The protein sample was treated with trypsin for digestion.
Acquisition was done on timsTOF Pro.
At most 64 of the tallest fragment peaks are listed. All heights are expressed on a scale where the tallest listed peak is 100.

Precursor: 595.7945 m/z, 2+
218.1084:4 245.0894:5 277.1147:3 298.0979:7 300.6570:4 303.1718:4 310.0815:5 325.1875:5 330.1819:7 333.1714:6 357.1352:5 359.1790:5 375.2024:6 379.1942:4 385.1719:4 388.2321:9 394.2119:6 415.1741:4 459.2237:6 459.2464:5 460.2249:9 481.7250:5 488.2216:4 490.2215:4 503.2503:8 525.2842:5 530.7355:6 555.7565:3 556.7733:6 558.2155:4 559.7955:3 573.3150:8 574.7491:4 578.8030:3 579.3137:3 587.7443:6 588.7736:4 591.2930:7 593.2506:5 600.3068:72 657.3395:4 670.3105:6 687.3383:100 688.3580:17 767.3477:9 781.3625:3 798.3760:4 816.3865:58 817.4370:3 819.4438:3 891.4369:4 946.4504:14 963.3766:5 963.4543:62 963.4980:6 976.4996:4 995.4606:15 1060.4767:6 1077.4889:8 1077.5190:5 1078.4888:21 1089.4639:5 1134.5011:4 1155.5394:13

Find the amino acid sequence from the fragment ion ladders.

The precursor at m/z 595.7945, charge 2+, has a neutral mass of 1189.574 Da.

y ladder (C-terminus first), start = water + proton (19.018):
y? 388.2321: +369.2143 = an unassigned stretch
y? 503.2503: +115.0182 = D
y? 600.3068: +97.0565 = P
y? 687.3383: +87.0315 = S
y? 816.3865: +129.0482 = E
y? 963.4543: +147.0678 = F
y? 1077.4889: +114.0346 = N
Subtracting the last y ion from MH+: 113.09 = L/I

Result: LNFESPD{369.2143}, incomplete where a mass is shown. Each L may be isoleucine.

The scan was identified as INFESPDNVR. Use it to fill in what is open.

NVR accounts for the 369.2143 gap (calc. 369.212).
Total: 1189.573 Da calculated, 1189.574 Da from the precursor.

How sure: 99%
Marked peaks:
y3 388.2321
y4 503.2503
y5 600.3068
y5(2+) 300.6570
y6 687.3383
y7 816.3865
y8 963.4543
y9 1077.4889
b3 375.2024
y7-18 798.3760
y9-17 1060.4767
y9-17(2+) 530.7355
b6-18 670.3105
internal FE 277.1147